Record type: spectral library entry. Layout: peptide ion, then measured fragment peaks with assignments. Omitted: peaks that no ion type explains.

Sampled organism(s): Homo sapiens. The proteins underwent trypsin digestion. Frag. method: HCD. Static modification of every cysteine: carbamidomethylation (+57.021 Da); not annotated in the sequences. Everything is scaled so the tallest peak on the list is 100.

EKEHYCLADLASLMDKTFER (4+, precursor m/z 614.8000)
173.128 / 32 (SL-CO internal)
175.119 / 55 (y1)
185.128 / 16 (LA internal)
201.123 / 80 (SL internal)
226.118 / 18 (y3²⁺)
229.118 / 36 (DL internal)
240.133 / 9 (b2-H2O)
246.127 / 26 (CL-CO internal)
249.098 / 16 (EH-H2O internal)
254.150 / 25 (LAS-H2O internal)
267.108 / 17 (EH internal)
272.160 / 19 (LAS internal)
274.122 / 6 (CL internal)
300.156 / 53 (LAD internal)
304.163 / 8 (y2)
324.101 / 9 (YC internal)
369.177 / 27 (b3-H2O)
375.167 / 8 (MDK internal)
387.188 / 18 (b3)
398.202 / 7 (y6²⁺)
451.230 / 31 (y3)
463.724 / 6 (y7²⁺)
506.235 / 17 (b4-H2O)
520.263 / 10 (y8²⁺)
524.242 / 17 (b4)
552.277 / 73 (y4)
563.782 / 18 (y9²⁺)
564.284 / 18 (y9²⁺ isotope)
599.296 / 30 (y10²⁺)
655.842 / 17 (y11²⁺)
669.298 / 20 (b5-H2O)
680.372 / 85 (y5)
713.355 / 19 (y12²⁺)
713.864 / 21 (y12²⁺ isotope)
748.879 / 20 (y13²⁺)
795.399 / 98 (y6)
805.412 / 6 (y14²⁺)
829.326 / 25 (b6-H2O)
926.438 / 100 (y7)
942.405 / 16 (b7-H2O)
1014.447 / 7 (b8-NH3)
1039.522 / 26 (y8)
1126.548 / 60 (y9)
1146.480 / 9 (b9)
1197.594 / 33 (y10)
P(correct): 90%

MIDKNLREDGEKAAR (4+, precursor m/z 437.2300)
175.119 / 7 (y1)
214.635 / 4 (y4-NH3²⁺)
217.137 / 55 (a2)
223.148 / 4 (y4²⁺)
244.128 / 6 (DK internal)
245.132 / 7 (b2)
246.156 / 7 (y2)
316.181 / 25 (y6²⁺)
317.192 / 32 (y3)
399.236 / 14 (LRE internal)
445.288 / 15 (y4)
462.921 / 19 (y12³⁺)
501.263 / 100 (y13³⁺)
516.267 / 4 (y9²⁺)
538.958 / 58 (y14³⁺)
558.282 / 6 (b9²⁺)
629.827 / 35 (y11²⁺)
651.309 / 5 (b11²⁺)
693.878 / 16 (y12²⁺)
751.390 / 35 (y13²⁺)
P(correct): 99%

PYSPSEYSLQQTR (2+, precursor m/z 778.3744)
101.072 / 2 (Q immonium)
136.076 / 8 (Y immonium)
157.097 / 5 (SP-CO internal)
175.119 / 9 (y1)
185.092 / 5 (SP internal)
233.129 / 60 (a2)
251.103 / 5 (YS internal)
257.124 / 3 (QQ internal)
261.124 / 49 (b2)
276.167 / 4 (y2)
296.124 / 3 (PSE-H2O internal)
314.135 / 1 (PSE internal)
330.145 / 3 (b3-H2O)
348.156 / 52 (b3)
401.167 / 5 (SPSE internal)
404.226 / 5 (y3)
532.284 / 9 (y4)
547.267 / 1 (y9-H2O²⁺)
564.230 / 3 (PSEYS internal)
595.794 / 3 (y10-H2O²⁺)
604.800 / 29 (y10²⁺)
639.311 / 19 (y11-H2O²⁺)
645.367 / 6 (y5)
648.316 / 28 (y11²⁺)
661.285 / 4 (b6)
732.401 / 23 (y6)
769.368 / 13 (precursor-H2O²⁺)
824.347 / 3 (b7)
895.465 / 28 (y7)
1024.508 / 10 (y8)
1093.530 / 2 (y9-H2O)
1111.540 / 16 (y9)
1208.592 / 100 (y10)
1277.609 / 3 (y11-H2O)
1295.624 / 67 (y11)
1458.687 / 12 (y12)
P(correct): 99%

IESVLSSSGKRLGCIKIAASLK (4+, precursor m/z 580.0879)
187.106 / 31 (SV internal)
199.070 / 10 (ES-H2O internal)
201.122 / 8 (y4-NH3²⁺)
215.138 / 71 (a2)
217.079 / 9 (ES internal)
243.132 / 41 (b2)
260.195 / 7 (y2)
300.190 / 7 (SVL internal)
312.154 / 11 (b3-H2O)
330.164 / 11 (b3)
347.229 / 8 (y3)
411.224 / 6 (b4-H2O)
418.264 / 9 (y4)
489.301 / 16 (y5)
563.664 / 11 (y16³⁺)
592.673 / 39 (y17³⁺)
602.385 / 12 (y6)
630.367 / 54 (y18³⁺)
663.387 / 8 (y19³⁺)
692.399 / 35 (y20³⁺)
735.422 / 12 (y21³⁺)
757.956 / 11 (y14²⁺)
758.460 / 12 (y14²⁺ isotope)
801.475 / 18 (y15²⁺)
844.991 / 38 (y16²⁺)
879.502 / 12 (y17-H2O²⁺)
888.506 / 100 (y17²⁺)
936.039 / 9 (y18-H2O²⁺)
936.538 / 11 (y18-NH3²⁺)
945.048 / 80 (y18²⁺)
P(correct): 99%

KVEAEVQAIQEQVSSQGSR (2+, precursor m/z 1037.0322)
175.119 / 15 (y1)
201.087 / 5 (EA internal)
228.170 / 11 (b2)
229.118 / 8 (VE internal)
262.151 / 10 (y2)
299.171 / 7 (VQA internal)
300.155 / 10 (VEA internal)
312.118 / 6 (EAE-H2O internal)
319.172 / 11 (y3)
330.129 / 17 (EAE internal)
339.202 / 14 (b3-H2O)
357.213 / 20 (b3)
428.250 / 13 (b4)
429.198 / 22 (VEAE internal)
447.229 / 13 (y4)
539.281 / 9 (b5-H2O)
557.291 / 31 (b5)
621.292 / 28 (y6)
628.364 / 14 (a6)
656.361 / 29 (b6)
720.363 / 18 (y7)
784.414 / 12 (b7)
848.419 / 24 (y8)
855.449 / 17 (b8)
968.532 / 16 (b9)
977.460 / 25 (y9)
1028.511 / 7 (precursor-NH3²⁺)
1088.497 / 20 (y10-NH3)
1105.522 / 93 (y10)
1218.606 / 56 (y11)
1289.643 / 100 (y12)
1417.699 / 83 (y13)
1516.770 / 39 (y14)
1645.811 / 17 (y15)
1845.887 / 17 (y17)
P(correct): 99%